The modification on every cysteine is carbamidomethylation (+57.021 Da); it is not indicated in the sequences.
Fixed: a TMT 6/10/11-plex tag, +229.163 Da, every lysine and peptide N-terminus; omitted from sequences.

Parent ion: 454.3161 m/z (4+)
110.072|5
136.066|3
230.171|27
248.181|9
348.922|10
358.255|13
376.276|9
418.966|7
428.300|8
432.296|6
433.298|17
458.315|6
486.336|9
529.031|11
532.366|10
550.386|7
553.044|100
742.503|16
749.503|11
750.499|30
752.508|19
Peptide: QKKPLVGK
Confidence: 99%
Mods: only the fixed ones; Formula: C73[13C]16H156N16[15N]4O18; Monoisotopic mass: 1813.2325 Da; Precursor mass error: +1.6 ppm; Matched intensity: 32%; Bond coverage: 5 of 7
Annotation:
- 230.17: tag ion
- 358.26: b3^3
- 376.28: y1
- 428.30: b5^3
- 433.30: y2
- 532.37: y3
- 550.39: y6^2
- 742.50: y5

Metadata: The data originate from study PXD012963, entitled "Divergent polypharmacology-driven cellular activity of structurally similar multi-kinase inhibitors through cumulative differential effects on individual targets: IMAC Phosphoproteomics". The sample analysed here came from Homo sapiens. Experimental condition: strain: NCI-H1155; material: cells; health: lung cancer cell line; dose: 1 µM; time: 3 h; extract: IMAC phosphopeptide enrichment; tmt channels: DMSO vehicle, foretinib, cabozantinib (duplicates each). Cleaved with trypsin. The instrument used was Q Exactive.